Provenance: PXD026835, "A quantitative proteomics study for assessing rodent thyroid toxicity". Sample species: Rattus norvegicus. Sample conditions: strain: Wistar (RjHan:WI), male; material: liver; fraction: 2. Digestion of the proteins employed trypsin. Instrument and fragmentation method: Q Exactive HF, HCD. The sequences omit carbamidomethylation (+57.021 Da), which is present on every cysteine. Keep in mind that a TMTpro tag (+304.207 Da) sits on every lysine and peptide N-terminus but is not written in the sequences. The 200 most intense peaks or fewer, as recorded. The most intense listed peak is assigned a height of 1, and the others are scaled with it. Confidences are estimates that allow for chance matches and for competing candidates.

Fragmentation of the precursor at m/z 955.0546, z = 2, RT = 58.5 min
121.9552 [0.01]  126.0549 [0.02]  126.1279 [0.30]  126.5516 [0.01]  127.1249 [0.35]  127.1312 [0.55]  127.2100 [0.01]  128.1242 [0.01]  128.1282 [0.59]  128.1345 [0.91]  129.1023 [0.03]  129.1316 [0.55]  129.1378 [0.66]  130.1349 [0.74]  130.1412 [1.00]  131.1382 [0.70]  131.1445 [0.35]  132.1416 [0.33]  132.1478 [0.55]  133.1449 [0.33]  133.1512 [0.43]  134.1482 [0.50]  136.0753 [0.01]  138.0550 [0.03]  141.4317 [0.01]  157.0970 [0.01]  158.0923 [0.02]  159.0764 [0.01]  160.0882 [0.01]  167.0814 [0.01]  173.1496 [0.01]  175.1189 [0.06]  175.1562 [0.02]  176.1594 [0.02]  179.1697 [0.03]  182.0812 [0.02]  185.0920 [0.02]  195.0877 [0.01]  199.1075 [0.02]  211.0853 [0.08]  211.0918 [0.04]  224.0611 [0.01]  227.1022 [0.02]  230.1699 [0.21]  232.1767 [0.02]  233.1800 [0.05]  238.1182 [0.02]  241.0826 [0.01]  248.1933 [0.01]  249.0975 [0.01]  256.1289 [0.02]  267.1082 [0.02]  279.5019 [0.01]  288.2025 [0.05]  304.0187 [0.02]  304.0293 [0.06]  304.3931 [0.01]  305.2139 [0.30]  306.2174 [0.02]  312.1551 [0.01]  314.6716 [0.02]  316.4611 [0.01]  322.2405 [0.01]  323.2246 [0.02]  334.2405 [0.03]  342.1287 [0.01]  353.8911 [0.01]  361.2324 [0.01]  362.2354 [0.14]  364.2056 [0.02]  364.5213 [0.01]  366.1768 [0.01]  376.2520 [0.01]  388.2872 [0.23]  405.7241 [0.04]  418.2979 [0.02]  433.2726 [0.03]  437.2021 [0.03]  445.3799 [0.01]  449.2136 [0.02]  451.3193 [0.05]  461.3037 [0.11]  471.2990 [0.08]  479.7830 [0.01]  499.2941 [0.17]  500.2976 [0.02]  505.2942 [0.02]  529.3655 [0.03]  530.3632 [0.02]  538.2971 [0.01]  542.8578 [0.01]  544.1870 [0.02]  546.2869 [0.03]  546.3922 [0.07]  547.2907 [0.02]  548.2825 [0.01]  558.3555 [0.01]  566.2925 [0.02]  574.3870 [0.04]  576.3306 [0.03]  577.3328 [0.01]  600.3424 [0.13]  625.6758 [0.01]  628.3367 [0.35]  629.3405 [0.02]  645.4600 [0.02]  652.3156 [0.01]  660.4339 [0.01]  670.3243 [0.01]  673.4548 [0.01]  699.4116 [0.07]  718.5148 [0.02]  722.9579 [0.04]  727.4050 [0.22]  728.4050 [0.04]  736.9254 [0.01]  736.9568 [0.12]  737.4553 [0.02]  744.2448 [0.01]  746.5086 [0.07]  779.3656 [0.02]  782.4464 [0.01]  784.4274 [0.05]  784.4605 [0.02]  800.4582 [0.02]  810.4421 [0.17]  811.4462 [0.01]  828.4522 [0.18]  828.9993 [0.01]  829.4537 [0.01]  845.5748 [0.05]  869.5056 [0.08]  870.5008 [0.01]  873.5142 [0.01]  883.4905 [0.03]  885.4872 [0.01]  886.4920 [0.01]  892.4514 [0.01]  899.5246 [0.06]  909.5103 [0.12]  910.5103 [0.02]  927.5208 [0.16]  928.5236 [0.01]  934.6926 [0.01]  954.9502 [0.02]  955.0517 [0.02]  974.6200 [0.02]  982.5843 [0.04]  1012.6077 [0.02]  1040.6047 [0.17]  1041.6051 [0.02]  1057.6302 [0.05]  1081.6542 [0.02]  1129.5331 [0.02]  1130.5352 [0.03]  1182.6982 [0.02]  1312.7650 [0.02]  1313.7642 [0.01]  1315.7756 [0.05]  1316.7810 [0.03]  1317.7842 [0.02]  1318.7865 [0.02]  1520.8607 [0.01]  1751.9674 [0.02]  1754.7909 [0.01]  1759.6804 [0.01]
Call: GHEVTVLKPSAY, very high
Mods: only the fixed ones | Chemical formula: C75[13C]14H143N17[15N]4O24 | Precursor mass error: -1.0 ppm | Matched intensity: 82% | Termini: one end was not made by the enzyme | Order not shown by the fragments: P9-S10
Annotation:
130.1412 → reporter
128.1345 → reporter
130.1349 → reporter
131.1382 → reporter
129.1378 → reporter
128.1282 → reporter
127.1312 → reporter
132.1478 → reporter
129.1316 → reporter
134.1482 → reporter
133.1512 → reporter
628.3367 → b3
131.1445 → reporter
127.1249 → reporter
133.1449 → reporter
132.1416 → reporter
126.1279 → reporter
305.2139 → whole tag
727.4050 → b4
828.4522 → b5
810.4421 → b5-18
499.2941 → b2
1040.6047 → b7
927.5208 → b6
362.2354 → b1
600.3424 → a3
736.9568 → b8^2
909.5103 → b6-18
869.5056 → y5
471.2990 → a2
699.4116 → a4
746.5086 → int TVLK
546.3922 → int LK
899.5246 → a6
982.5843 → y6
728.4050 → b4 isotope
334.2405 → a1
437.2021 → y4
645.4600 → int VLK
629.3405 → b3 isotope
1012.6077 → a7
800.4582 → a5
182.0812 → y1
737.4553 → b8^2 isotope
256.1289 → int PSA
1182.6982 → y8
1081.6542 → y7
955.0517 → precursor^2
306.2174 → whole tag isotope
530.3632 → int KP
267.1082 → int HE
238.1182 → int PSA-18
1041.6051 → b7 isotope
185.0920 → int PS
910.5103 → b6-18 isotope
500.2976 → b2 isotope
928.5236 → b6 isotope
159.0764 → int SA
167.0814 → int PS-18
136.0753 → imm(Y)
829.4537 → b5 isotope
828.9993 → b10^2
157.0970 → int PS-28
249.0975 → int HE-18
366.1768 → int HEV
128.1242 → reporter
811.4462 → b5-18 isotope